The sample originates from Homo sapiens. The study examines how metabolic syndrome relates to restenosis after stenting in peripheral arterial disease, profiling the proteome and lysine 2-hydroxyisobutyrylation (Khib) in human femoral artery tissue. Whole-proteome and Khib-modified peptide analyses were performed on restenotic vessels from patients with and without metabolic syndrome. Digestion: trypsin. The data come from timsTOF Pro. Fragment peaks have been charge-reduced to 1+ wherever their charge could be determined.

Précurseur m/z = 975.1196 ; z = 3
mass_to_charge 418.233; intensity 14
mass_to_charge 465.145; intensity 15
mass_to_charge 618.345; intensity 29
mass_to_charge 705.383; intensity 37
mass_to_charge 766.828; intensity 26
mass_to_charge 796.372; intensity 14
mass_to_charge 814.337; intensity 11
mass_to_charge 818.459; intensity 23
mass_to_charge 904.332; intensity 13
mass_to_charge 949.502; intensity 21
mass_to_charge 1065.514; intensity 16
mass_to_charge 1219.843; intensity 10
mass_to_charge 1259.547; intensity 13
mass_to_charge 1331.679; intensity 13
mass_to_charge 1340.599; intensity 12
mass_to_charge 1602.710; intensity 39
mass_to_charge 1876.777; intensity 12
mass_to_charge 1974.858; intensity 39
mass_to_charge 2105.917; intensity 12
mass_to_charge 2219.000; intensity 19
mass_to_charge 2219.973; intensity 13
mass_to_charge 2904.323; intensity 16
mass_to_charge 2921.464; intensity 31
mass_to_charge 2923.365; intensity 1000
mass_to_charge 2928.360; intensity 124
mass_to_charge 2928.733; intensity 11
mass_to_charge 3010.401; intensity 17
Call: C(cys)ELAFLHTSHC(cam)LASGEVMISSLGDVK
Reliability: 35%
Lower-ranked matches: something unlisted (65%)
Identified fragments: 418.233 -> y4, 618.345 -> y6, 705.383 -> y7, 818.459 -> y8, 949.502 -> y9, 465.145 -> b3, 1602.710 -> b13, 1974.858 -> b17, 2105.917 -> b18, 2219.000 -> b19, 2923.365 -> precursor